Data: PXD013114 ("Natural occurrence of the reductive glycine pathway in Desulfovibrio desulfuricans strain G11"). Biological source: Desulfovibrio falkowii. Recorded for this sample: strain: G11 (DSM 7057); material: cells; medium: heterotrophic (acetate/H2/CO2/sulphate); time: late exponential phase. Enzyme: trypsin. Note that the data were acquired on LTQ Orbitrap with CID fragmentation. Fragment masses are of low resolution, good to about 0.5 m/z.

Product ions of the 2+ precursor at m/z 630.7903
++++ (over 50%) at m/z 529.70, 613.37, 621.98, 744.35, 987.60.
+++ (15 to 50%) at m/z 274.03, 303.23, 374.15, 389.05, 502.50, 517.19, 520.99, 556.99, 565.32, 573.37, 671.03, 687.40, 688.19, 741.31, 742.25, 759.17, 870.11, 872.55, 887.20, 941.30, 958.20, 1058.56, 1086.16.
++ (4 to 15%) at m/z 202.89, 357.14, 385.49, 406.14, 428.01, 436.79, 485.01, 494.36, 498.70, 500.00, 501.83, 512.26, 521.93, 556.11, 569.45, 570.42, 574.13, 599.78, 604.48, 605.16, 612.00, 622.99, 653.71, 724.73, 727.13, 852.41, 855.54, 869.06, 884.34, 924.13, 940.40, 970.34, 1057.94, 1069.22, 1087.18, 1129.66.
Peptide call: MAADQGNAQAQR (confidence 0.99)
Chemical formula: C48H81N19O19S
Calculated mass: 1259.5677 Da
Matched intensity: 66%
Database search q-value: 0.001
Protein match: Tetratricopeptide repeat protein (Defa_07110, A0ABQ0E660)
Measured neutral mass: 1259.566 Da
Ions assigned: y2 303.23 | y3 374.15 | y4 502.50 | y5 573.37 | y6 687.40 | y7 744.35 | y8 872.55 | y8^2 436.79 | y9 987.60 | y9^2 494.36 | y10 1058.56 | y10^2 529.70 | y11 1129.66 | y11^2 565.32 | b2 202.89 | b3 274.03 | b4 389.05 | b5 517.19 | b8 759.17 | b9 887.20 | b10 958.20 | y3-17 357.14 | y9-17 970.34 | b5-17 500.00 | b8-18 741.31 | b10-18 940.40 | b10-17 941.30 | precursor-18^2 621.98